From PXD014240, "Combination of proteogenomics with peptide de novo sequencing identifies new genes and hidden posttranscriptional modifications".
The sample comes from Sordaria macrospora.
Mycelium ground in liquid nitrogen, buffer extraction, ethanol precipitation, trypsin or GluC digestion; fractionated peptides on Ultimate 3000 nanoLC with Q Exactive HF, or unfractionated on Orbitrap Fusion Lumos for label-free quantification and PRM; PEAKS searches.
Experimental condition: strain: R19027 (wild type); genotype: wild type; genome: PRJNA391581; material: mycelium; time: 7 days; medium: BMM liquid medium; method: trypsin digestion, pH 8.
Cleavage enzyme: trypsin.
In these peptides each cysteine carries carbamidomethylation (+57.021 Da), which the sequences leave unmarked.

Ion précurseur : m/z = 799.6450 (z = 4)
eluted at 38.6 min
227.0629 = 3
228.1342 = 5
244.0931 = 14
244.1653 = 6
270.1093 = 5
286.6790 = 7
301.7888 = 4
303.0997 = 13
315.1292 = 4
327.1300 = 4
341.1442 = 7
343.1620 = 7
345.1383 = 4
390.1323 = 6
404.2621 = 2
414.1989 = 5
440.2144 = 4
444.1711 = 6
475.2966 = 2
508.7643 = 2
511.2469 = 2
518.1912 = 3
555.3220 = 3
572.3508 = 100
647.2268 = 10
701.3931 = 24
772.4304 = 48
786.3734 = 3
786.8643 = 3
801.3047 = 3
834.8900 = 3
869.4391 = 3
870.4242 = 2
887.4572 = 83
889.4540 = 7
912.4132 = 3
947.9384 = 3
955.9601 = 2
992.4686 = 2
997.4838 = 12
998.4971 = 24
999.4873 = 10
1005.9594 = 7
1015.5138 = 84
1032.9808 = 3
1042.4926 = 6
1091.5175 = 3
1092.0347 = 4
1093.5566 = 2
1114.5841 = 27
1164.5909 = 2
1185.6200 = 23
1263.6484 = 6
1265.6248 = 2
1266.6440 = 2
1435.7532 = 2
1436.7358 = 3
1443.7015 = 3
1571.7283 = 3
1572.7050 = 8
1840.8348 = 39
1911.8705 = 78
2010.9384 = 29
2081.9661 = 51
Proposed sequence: (+42.01)-MESQETAKRPIEEPGDAVAVQDAEPATKR
Confidence: 0.99
Next best: nothing close
PTMs: acetylation on the N-terminus; Formula: C133H219N39O50S; Matched intensity: 88%; Backbone bonds with an ion: 18 of 28; Protein: tRNA-dihydrouridine(47) synthase [NAD(P)(+)] (SMACR_05742, A0A8S8ZJN4); Location: 1-29; Species: Sordaria macrospora; Precursor neutral mass: 3194.551 Da
Interpreted peaks:
227.0629 = 3 (?)
228.1342 = 5 (internal VQ)
244.0931 = 14 (internal QD)
244.1653 = 6 (?)
270.1093 = 5 (internal PGD)
286.6790 = 7 (y5^2+)
301.7888 = 4 (?)
303.0997 = 13 (b2)
315.1292 = 4 (internal QDA)
327.1300 = 4 (internal ESQ-H2O)
341.1442 = 7 (internal PGDA)
343.1620 = 7 (internal VQD)
345.1383 = 4 (internal ESQ)
390.1323 = 6 (b3)
404.2621 = 2 (y3)
414.1989 = 5 (internal AVQD)
440.2144 = 4 (internal PGDAV)
444.1711 = 6 (internal QDAE)
475.2966 = 2 (y4)
508.7643 = 2 (?)
511.2469 = 2 (internal PGDAVA)
518.1912 = 3 (b4)
555.3220 = 3 (y5-NH3)
572.3508 = 100 (y5)
647.2268 = 10 (b5)
701.3931 = 24 (y6)
772.4304 = 48 (y7)
786.3734 = 3 (b13^2+)
786.8643 = 3 (?)
801.3047 = 3 (b7-H2O)
834.8900 = 3 (b14^2+)
869.4391 = 3 (y8-H2O)
870.4242 = 2 (y8-NH3)
887.4572 = 83 (y8)
889.4540 = 7 (?)
912.4132 = 3 (b16-NH3^2+)
947.9384 = 3 (?)
955.9601 = 2 (?)
992.4686 = 2 (?)
997.4838 = 12 (?)
998.4971 = 24 (y19^2+)
999.4873 = 10 (?)
1005.9594 = 7 (?)
1015.5138 = 84 (y9)
1032.9808 = 3 (b19-NH3^2+)
1042.4926 = 6 (?)
1091.5175 = 3 (?)
1092.0347 = 4 (?)
1093.5566 = 2 (?)
1114.5841 = 27 (y10)
1164.5909 = 2 (?)
1185.6200 = 23 (y11)
1263.6484 = 6 (?)
1265.6248 = 2 (?)
1266.6440 = 2 (y24-NH3^2+)
1435.7532 = 2 (?)
1436.7358 = 3 (?)
1443.7015 = 3 (?)
1571.7283 = 3 (b13)
1572.7050 = 8 (?)
1840.8348 = 39 (b16)
1911.8705 = 78 (b17)
2010.9384 = 29 (b18)
2081.9661 = 51 (b19)